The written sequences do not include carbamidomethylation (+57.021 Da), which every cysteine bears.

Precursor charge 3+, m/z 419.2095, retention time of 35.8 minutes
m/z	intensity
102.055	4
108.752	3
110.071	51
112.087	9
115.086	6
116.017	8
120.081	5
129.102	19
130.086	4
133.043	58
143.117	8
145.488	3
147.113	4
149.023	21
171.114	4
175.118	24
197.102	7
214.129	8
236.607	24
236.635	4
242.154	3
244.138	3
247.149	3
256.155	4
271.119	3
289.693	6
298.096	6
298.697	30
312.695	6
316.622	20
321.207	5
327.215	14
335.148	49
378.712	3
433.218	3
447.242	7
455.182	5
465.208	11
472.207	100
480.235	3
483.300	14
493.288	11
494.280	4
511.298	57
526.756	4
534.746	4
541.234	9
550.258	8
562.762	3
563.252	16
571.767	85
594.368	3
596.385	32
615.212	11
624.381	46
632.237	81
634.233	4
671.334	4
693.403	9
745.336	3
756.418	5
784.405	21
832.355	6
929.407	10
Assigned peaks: 175.12 = y1 +R, 335.15 = y2 +C, 472.21 = y3 +H, 236.61 = y3 2+, 632.24 = y4 +C, 316.62 = y4 2+, 832.36 = y6 +SI, 929.41 = y7 +P, 465.21 = y7 2+, 571.77 = y9 2+ +GR, 171.11 = b2 +LG, 327.22 = b3 +R, 511.30 = b5 +PS, 256.16 = b5 2+, 624.38 = b6 +I, 312.70 = b6 2+, 784.41 = b7 +C, 455.18 = y3-NH3, 615.21 = y4-NH3, 534.75 = y8-NH3 2+, 562.76 = y9-H2O 2+, 563.25 = y9-NH3 2+, 493.29 = b5-H2O, 247.15 = b5-H2O 2+, 143.12 = a2, 483.30 = a5, 596.39 = a6, 756.42 = a7, 214.13 = int. GR, 298.10 = int. CH, 110.07 = imm(H), 112.09 = imm(R-NH3), 133.04 = imm(C(cam))
Leading candidate: LGRPSICHCR
Conf.: confident
Chemical formula: C50H86N20O14S2; Monoisotopic mass: 1254.6074 Da; Intensity explained: 80%; Neutral mass: 1254.607 Da; Residues the ladder does not order: none

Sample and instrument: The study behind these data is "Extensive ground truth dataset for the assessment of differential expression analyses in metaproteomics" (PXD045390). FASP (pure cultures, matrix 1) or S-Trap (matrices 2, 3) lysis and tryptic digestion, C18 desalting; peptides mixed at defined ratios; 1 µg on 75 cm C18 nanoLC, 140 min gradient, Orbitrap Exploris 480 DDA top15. Proteins were subjected to digestion with trypsin. Fragmentation by HCD; spectra measured on Orbitrap Exploris 480.